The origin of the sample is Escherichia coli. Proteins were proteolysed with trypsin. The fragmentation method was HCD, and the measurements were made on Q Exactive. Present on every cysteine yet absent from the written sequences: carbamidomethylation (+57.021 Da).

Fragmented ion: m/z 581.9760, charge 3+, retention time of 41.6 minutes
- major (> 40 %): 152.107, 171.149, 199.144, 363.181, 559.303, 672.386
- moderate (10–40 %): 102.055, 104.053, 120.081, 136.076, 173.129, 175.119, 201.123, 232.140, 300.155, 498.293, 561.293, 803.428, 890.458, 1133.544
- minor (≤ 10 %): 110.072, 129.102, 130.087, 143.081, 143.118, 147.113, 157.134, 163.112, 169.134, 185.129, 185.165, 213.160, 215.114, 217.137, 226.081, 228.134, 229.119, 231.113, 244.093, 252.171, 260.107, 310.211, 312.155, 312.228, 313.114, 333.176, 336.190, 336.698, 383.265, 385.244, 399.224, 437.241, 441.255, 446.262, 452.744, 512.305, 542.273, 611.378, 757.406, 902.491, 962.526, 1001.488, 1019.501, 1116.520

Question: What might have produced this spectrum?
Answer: VVLADINESMLK[Crotonyl]MGR, almost certain

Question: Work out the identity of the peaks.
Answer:
102.055	immonium E
104.053	immonium M
157.134	internal-LA-CO
171.149	a2+
175.119	y1+
185.129	internal-LA
185.165	internal-VL-CO
199.144	b2+
201.123	internal-DI-CO
213.160	internal-VL
215.114	y2-NH3+
226.081	internal-NE-H2O
228.134	internal-IN
229.119	internal-DI
232.140	y2+
244.093	internal-NE
300.155	internal-LAD
310.211	internal-LK[Crotonyl]
312.228	b3+
336.698	y5++
363.181	y3+
383.265	b4+
399.224	internal-VLAD
441.255	internal-MLK[Crotonyl]
498.293	b5+
542.273	y4-NH3+
559.303	y4+
611.378	b6+
672.386	y5+
803.428	y6+
890.458	y7+
1001.488	y8-H2O+
1019.501	y8+
1116.520	y9-NH3+
1133.544	y9+